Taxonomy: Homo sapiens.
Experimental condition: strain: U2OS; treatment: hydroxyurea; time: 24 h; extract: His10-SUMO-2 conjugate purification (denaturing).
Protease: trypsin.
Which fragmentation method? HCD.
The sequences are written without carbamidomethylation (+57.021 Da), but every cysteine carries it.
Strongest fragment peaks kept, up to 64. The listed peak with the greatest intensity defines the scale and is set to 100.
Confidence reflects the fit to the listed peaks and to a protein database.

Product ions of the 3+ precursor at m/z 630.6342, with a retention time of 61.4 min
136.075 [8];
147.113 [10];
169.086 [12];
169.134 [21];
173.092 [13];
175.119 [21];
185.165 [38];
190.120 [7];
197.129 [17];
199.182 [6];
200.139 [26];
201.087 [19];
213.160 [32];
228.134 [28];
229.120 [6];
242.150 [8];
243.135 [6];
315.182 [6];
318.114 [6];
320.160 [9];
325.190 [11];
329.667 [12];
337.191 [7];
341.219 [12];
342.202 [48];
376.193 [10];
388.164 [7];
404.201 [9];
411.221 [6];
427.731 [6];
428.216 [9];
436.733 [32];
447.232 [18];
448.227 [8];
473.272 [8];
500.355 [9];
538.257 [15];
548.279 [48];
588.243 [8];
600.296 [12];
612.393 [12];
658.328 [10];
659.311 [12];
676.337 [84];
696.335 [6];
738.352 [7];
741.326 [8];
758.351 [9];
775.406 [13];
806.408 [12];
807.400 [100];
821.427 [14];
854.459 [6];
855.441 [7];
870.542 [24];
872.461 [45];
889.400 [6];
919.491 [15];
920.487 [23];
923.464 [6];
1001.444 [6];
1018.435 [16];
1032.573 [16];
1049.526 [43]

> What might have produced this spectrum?
1. AELNCLGMEPVQTANSR	very high

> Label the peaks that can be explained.
* 676.337 = y6
* 548.279 = y5
* 872.461 = y8
* 436.733 = y8 2+
* 175.119 = y1
* 201.087 = b2
* 447.232 = y4
* 1018.435 = b9
* 775.406 = y7
* 173.092 = a2
* 329.667 = y6-H2O 2+
* 659.311 = y6-NH3
* 325.190 = int PVQ
* 376.193 = y3
* 658.328 = y6-H2O
* 428.216 = b4
* 758.351 = b7
* 588.243 = b5
* 741.326 = b7-NH3
* 388.164 = int LNC
* 855.441 = y8-NH3
* 427.731 = y8-H2O 2+
* 889.400 = b8
* 318.114 = int GME

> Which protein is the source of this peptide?
Chromodomain-helicase-DNA-binding protein 8 (CHD8, Q9HCK8), residues 2374 to 2390.

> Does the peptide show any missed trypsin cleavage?
There are none.